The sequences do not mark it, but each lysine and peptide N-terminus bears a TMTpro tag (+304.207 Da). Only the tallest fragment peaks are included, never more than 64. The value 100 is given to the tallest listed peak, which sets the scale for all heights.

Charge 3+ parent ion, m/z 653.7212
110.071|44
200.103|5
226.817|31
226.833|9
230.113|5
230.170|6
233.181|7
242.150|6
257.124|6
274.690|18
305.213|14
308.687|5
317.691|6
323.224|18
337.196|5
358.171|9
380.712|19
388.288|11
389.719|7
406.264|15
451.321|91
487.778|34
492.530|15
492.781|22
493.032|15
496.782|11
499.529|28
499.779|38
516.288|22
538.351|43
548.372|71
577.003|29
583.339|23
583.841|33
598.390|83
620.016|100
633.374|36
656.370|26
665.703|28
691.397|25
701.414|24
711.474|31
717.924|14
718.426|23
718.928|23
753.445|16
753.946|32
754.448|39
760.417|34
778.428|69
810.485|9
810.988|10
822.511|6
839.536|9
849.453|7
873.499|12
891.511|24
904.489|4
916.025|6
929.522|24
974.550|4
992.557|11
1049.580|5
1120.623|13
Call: DITGSITGAQLFK 0.99
Mods: only the fixed ones
Chemical formula: C76[13C]14H149N17[15N]4O26
Mass error: +4.3 ppm
Intensity explained: 31%
Cleavages seen: 9 of 12
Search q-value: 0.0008
Source protein: Putative metalloendopeptidase (Bd3273, Q6MI95)
Precursor neutral mass: 1958.142 Da
Stretches of unproven order: D1-G4
Fragment matches: 230.113 is internal-TGA | 257.124 is internal-GAQ | 305.213 is whole tag | 358.171 is internal-TGAQ | 451.321 is y1 | 598.390 is y2 | 691.397 is b4 | 711.474 is y3 | 760.417 is b5-H2O | 778.428 is b5 | 822.511 is y4-NH3 | 839.536 is y4 | 873.499 is b6-H2O | 891.511 is b6 | 974.550 is b7-H2O | 992.557 is b7 | 1049.580 is b8 | 1120.623 is b9

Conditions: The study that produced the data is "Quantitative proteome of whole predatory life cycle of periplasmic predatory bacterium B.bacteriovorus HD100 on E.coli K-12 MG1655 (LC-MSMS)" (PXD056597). The sample was sourced from Bdellovibrio bacteriovorus HD100. The proteins underwent trypsin digestion. The instrument was Orbitrap Fusion Lumos.